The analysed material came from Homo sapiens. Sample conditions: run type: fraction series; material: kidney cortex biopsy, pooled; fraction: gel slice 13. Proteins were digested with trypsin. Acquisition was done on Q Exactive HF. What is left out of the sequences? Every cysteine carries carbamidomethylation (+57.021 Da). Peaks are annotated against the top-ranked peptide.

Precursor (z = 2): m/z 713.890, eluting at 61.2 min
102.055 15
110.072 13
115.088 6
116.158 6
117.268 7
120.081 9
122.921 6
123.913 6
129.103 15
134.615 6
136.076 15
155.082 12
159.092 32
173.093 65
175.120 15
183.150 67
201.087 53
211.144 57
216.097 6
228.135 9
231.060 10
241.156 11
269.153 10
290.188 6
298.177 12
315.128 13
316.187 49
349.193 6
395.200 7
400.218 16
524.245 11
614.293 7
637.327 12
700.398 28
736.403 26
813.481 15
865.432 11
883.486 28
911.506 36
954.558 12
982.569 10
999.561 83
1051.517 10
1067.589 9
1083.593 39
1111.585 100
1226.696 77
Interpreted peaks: {"1111.585": "b_10", "999.561": "y_8", "1226.696": "y_11", "183.150": "PL-CO internal", "173.093": "a_2", "211.144": "PL internal", "201.087": "b_2", "316.187": "y_3", "1083.593": "a_10", "159.092": "W immonium", "700.398": "y_6", "883.486": "b_8", "813.481": "y_7", "102.055": "E immonium", "315.128": "b_4", "298.177": "y_3-H2O", "228.135": "GGL internal", "614.293": "b_6"}
Best hit: AEGGLWLRVEPLS (0.99)
Elemental formula: C65H103N17O19; Theoretical neutral mass: 1425.7616 Da; Backbone bonds with an ion: 7 of 12; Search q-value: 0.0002; Order taken from the database: A1-E2, V9-E10, P11-S13